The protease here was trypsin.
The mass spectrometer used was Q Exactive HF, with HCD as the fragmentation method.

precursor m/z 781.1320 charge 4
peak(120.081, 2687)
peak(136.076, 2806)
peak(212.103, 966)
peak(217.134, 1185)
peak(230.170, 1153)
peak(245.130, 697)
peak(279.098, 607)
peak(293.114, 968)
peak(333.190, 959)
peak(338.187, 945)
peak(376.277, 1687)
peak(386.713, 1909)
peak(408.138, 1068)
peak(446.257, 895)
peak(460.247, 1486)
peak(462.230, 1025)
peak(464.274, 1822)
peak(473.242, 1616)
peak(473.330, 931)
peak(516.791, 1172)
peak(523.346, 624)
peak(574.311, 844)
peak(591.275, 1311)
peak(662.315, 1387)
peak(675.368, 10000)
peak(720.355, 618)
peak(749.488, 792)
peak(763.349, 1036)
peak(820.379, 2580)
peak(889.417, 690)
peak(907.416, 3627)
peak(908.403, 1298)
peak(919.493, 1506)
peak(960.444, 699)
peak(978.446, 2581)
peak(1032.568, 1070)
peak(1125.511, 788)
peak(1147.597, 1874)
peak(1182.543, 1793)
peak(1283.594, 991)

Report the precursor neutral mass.
A neutral mass of 3120.499 Da follows from (m/z − 1.00728) × 4.

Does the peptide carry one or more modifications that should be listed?
Yes: a TMT 6/10/11-plex tag on the N-terminus.

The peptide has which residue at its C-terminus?
R (arginine).

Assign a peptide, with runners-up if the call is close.
[TMT6plex]-SFPNPFLDYEVAASATGFASGTAEETGR
Match confidence: 0.99

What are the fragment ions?
333.190,y3
462.230,y4
591.275,y5
662.315,y6
763.349,y7
820.379,y8
907.416,y9
978.446,y10
1125.511,y11
1182.543,y12
1283.594,y13
464.274,b2
675.368,b4
919.493,b6
1032.568,b7
1147.597,b8
889.417,y9-H2O
960.444,y10-H2O
446.257,b2-H2O
212.103,int. PN
217.134,int. FP-CO
245.130,int. FP
279.098,int. DY
293.114,int. YE
408.138,int. DYE
473.242,int. PFLD
120.081,F immonium
136.076,Y immonium
230.170,whole tag

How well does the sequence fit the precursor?
Theoretical m/z 781.1293; mass error +3.5 ppm.

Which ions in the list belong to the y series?
y3, y4, y5, y6, y7, y8, y9, y10, y11, y12 and y13.

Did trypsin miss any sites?
Count: 0.

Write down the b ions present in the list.
b2, b4, b6, b7 and b8.